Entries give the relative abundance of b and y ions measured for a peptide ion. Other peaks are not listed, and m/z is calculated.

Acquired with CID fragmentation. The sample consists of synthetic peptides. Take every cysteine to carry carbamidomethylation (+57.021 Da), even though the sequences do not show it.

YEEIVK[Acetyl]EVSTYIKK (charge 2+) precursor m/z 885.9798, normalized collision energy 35
-----
pico 275.208 intens. 6 y2
pico 293.113 intens. 10 b2
pico 388.292 intens. 7 y3
pico 422.156 intens. 25 b3
pico 516.766 intens. 2 b8++
pico 535.240 intens. 12 b4
pico 551.355 intens. 11 y4
pico 560.282 intens. 4 b9++
pico 569.329 intens. 4 y9++
pico 618.864 intens. 7 y10++
pico 634.308 intens. 9 b5
pico 652.403 intens. 16 y5
pico 675.406 intens. 19 y11++
pico 692.338 intens. 3 b11++
pico 739.435 intens. 79 y6
pico 748.880 intens. 3 b12++
pico 804.414 intens. 19 b6
pico 812.927 intens. 2 b13++
pico 838.503 intens. 36 y7
pico 933.456 intens. 13 b7
pico 967.546 intens. 62 y8
pico 1032.525 intens. 14 b8
pico 1119.557 intens. 8 b9
pico 1137.651 intens. 100 y9
pico 1220.604 intens. 1 b10
pico 1236.720 intens. 73 y10
pico 1349.804 intens. 15 y11
pico 1383.668 intens. 3 b11
pico 1478.846 intens. 9 y12
pico 1496.752 intens. 8 b12
pico 1624.847 intens. 3 b13
-----

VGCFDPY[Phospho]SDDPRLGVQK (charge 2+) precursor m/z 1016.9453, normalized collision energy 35
-----
pico 317.128 intens. 1 b3
pico 374.240 intens. 2 y3
pico 464.196 intens. 1 b4
pico 544.345 intens. 1 y5
pico 579.223 intens. 11 b5
pico 700.446 intens. 1 y6
pico 727.837 intens. 6 y12++
pico 745.276 intens. 1 b12++
pico 785.351 intens. 2 y13++
pico 797.499 intens. 100 y7
pico 830.329 intens. 1 b14++
pico 858.885 intens. 6 y14++
pico 879.863 intens. 1 b15++
pico 912.526 intens. 4 y8
pico 919.306 intens. 5 b7
pico 938.900 intens. 3 y15++
pico 943.893 intens. 8 b16++
pico 967.411 intens. 32 y16++
pico 1006.338 intens. 1 b8
pico 1027.553 intens. 2 y9
pico 1114.585 intens. 2 y10
pico 1121.365 intens. 6 b9
pico 1236.391 intens. 58 b10
pico 1357.615 intens. 1 y11
pico 1454.667 intens. 26 y12
pico 1489.545 intens. 2 b12
pico 1569.694 intens. 3 y13
pico 1659.651 intens. 2 b14
pico 1886.778 intens. 2 b16
-----

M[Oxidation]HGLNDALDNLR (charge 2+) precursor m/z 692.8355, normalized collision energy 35
-----
pico 285.102 intens. 12 b2
pico 288.203 intens. 4 y2
pico 342.123 intens. 4 b3
pico 402.246 intens. 19 y3
pico 408.714 intens. 2 y7++
pico 434.703 intens. 4 b8++
pico 455.207 intens. 5 b4
pico 492.216 intens. 4 b9++
pico 517.273 intens. 9 y4
pico 522.278 intens. 5 y9++
pico 549.238 intens. 5 b10++
pico 550.788 intens. 5 y10++
pico 569.250 intens. 11 b5
pico 605.780 intens. 5 b11++
pico 619.318 intens. 18 y11++
pico 630.357 intens. 11 y5
pico 684.277 intens. 100 b6
pico 701.394 intens. 23 y6
pico 755.314 intens. 5 b7
pico 816.421 intens. 12 y7
pico 868.398 intens. 7 b8
pico 930.464 intens. 21 y8
pico 983.425 intens. 14 b9
pico 1043.548 intens. 9 y9
pico 1097.468 intens. 4 b10
pico 1100.569 intens. 44 y10
pico 1210.552 intens. 5 b11
pico 1237.628 intens. 5 y11
-----

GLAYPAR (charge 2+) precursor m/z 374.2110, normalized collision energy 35
-----
pico 171.113 intens. 31 b2
pico 175.119 intens. 20 y1
pico 242.150 intens. 28 b3
pico 246.156 intens. 6 y2
pico 253.640 intens. 1 y4++
pico 289.158 intens. 11 y5++
pico 343.209 intens. 41 y3
pico 345.700 intens. 84 y6++
pico 405.213 intens. 23 b4
pico 502.266 intens. 2 b5
pico 506.272 intens. 41 y4
pico 573.303 intens. 24 b6
pico 577.309 intens. 100 y5
-----

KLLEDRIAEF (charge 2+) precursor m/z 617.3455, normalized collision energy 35
-----
pico 242.186 intens. 6 b2
pico 295.129 intens. 5 y2
pico 355.270 intens. 3 b3
pico 366.166 intens. 3 y3
pico 378.224 intens. 2 b6++
pico 434.766 intens. 4 b7++
pico 470.285 intens. 16 b8++
pico 479.250 intens. 2 y4
pico 484.313 intens. 8 b4
pico 534.806 intens. 100 b9++
pico 553.298 intens. 3 y9++
pico 599.340 intens. 44 b5
pico 635.351 intens. 14 y5
pico 750.378 intens. 19 y6
pico 755.441 intens. 4 b6
pico 868.525 intens. 10 b7
pico 879.421 intens. 20 y7
pico 939.562 intens. 15 b8
pico 992.505 intens. 55 y8
pico 1068.605 intens. 6 b9
pico 1105.589 intens. 35 y9
-----

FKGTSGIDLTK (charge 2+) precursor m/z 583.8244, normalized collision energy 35
-----
pico 248.160 intens. 3 y2
pico 276.171 intens. 20 b2
pico 333.192 intens. 2 b3
pico 361.245 intens. 10 y3
pico 434.240 intens. 2 b4
pico 476.271 intens. 5 y4
pico 510.772 intens. 24 b10++
pico 521.272 intens. 2 b5
pico 646.377 intens. 8 y6
pico 691.377 intens. 3 b7
pico 733.409 intens. 13 y7
pico 806.404 intens. 11 b8
pico 834.457 intens. 9 y8
pico 891.478 intens. 100 y9
pico 919.488 intens. 3 b9
pico 1020.536 intens. 5 b10
-----

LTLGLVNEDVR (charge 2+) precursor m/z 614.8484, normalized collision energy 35
-----
pico 175.119 intens. 1 y1
pico 215.139 intens. 5 b2
pico 274.187 intens. 32 y2
pico 385.245 intens. 9 b4
pico 389.214 intens. 8 y3
pico 422.730 intens. 4 y7++
pico 498.329 intens. 24 b5
pico 507.783 intens. 100 y9++
pico 518.257 intens. 10 y4
pico 558.306 intens. 13 y10++
pico 597.397 intens. 30 b6
pico 632.300 intens. 65 y5
pico 711.440 intens. 4 b7
pico 731.368 intens. 84 y6
pico 840.483 intens. 4 b8
pico 844.452 intens. 18 y7
pico 901.474 intens. 56 y8
pico 955.509 intens. 33 b9
pico 1014.558 intens. 27 y9
pico 1054.578 intens. 5 b10
pico 1115.605 intens. 2 y10
-----

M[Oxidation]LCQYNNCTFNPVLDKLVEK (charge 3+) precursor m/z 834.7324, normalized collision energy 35
-----
pico 261.127 intens. 4 b2
pico 276.155 intens. 2 y2
pico 375.224 intens. 2 y3
pico 421.157 intens. 8 b3
pico 422.761 intens. 3 y7++
pico 472.295 intens. 2 y8++
pico 488.308 intens. 2 y4
pico 520.821 intens. 15 y9++
pico 549.216 intens. 5 b4
pico 577.843 intens. 5 y10++
pico 616.403 intens. 9 y5
pico 651.377 intens. 6 y11++
pico 701.901 intens. 7 y12++
pico 712.279 intens. 8 b5
pico 731.430 intens. 4 y6
pico 781.916 intens. 4 y13++
pico 826.322 intens. 12 b6
pico 844.514 intens. 4 y7
pico 895.959 intens. 39 y15++
pico 940.365 intens. 2 b7
pico 943.582 intens. 2 y8
pico 977.491 intens. 49 y16++
pico 1007.945 intens. 1 b16++
pico 1040.635 intens. 11 y9
pico 1041.520 intens. 42 y17++
pico 1064.487 intens. 2 b17++
pico 1100.396 intens. 1 b8
pico 1114.021 intens. 14 b18++
pico 1121.535 intens. 100 y18++
pico 1154.678 intens. 4 y10
pico 1178.077 intens. 2 y19++
pico 1178.542 intens. 10 b19++
pico 1301.746 intens. 2 y11
pico 1462.555 intens. 2 b11
-----

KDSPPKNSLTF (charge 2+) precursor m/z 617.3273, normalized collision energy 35
-----
pico 244.129 intens. 38 b2
pico 263.137 intens. 2 b5++
pico 267.134 intens. 53 y2
pico 331.161 intens. 41 b3
pico 380.218 intens. 5 y3
pico 403.724 intens. 2 y7++
pico 428.214 intens. 11 b4
pico 452.250 intens. 15 y8++
pico 467.250 intens. 9 y4
pico 484.264 intens. 15 b9++
pico 495.766 intens. 5 y9++
pico 525.267 intens. 67 b5
pico 534.788 intens. 95 b10++
pico 581.293 intens. 5 y5
pico 653.362 intens. 29 b6
pico 709.388 intens. 8 y6
pico 767.405 intens. 9 b7
pico 806.441 intens. 23 y7
pico 854.437 intens. 8 b8
pico 903.493 intens. 79 y8
pico 967.521 intens. 83 b9
pico 990.525 intens. 100 y9
pico 1068.568 intens. 6 b10
pico 1105.552 intens. 56 y10
-----

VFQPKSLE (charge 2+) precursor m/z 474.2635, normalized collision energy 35
-----
pico 148.060 intens. 5 y1
pico 247.144 intens. 38 b2
pico 351.195 intens. 15 y6++
pico 375.203 intens. 50 b3
pico 400.737 intens. 6 b7++
pico 424.729 intens. 9 y7++
pico 573.324 intens. 100 y5
pico 701.383 intens. 61 y6
pico 800.466 intens. 14 b7
pico 848.451 intens. 3 y7
-----

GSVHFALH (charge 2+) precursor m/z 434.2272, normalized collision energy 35
-----
pico 145.061 intens. 1 b2
pico 156.077 intens. 57 y1
pico 269.161 intens. 9 y2
pico 312.666 intens. 100 y5++
pico 340.198 intens. 15 y3
pico 356.692 intens. 2 b7++
pico 362.200 intens. 43 y6++
pico 381.188 intens. 24 b4
pico 405.716 intens. 14 y7++
pico 487.266 intens. 62 y4
pico 528.257 intens. 12 b5
pico 599.294 intens. 15 b6
pico 624.325 intens. 50 y5
pico 712.378 intens. 60 b7
pico 723.394 intens. 4 y6
-----

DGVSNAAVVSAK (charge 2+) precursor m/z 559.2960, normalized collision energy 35
-----
pico 173.056 intens. 1 b2
pico 218.150 intens. 4 y2
pico 272.124 intens. 19 b3
pico 305.182 intens. 17 y3
pico 359.156 intens. 7 b4
pico 404.250 intens. 24 y4
pico 423.738 intens. 2 y9++
pico 473.199 intens. 11 b5
pico 501.783 intens. 2 y11++
pico 503.319 intens. 14 y5
pico 544.236 intens. 10 b6
pico 574.356 intens. 36 y6
pico 615.273 intens. 4 b7
pico 645.393 intens. 21 y7
pico 714.342 intens. 10 b8
pico 759.436 intens. 23 y8
pico 813.410 intens. 12 b9
pico 846.468 intens. 100 y9
pico 900.442 intens. 6 b10
pico 971.479 intens. 8 b11
-----

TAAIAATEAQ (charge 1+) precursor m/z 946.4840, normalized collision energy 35
-----
pico 428.250 intens. 2 b5
pico 448.204 intens. 3 y4
pico 499.287 intens. 9 b6
pico 519.241 intens. 7 y5
pico 590.278 intens. 10 y6
pico 600.335 intens. 9 b7
pico 703.362 intens. 8 y7
pico 729.378 intens. 53 b8
pico 774.399 intens. 6 y8
pico 800.415 intens. 100 b9
-----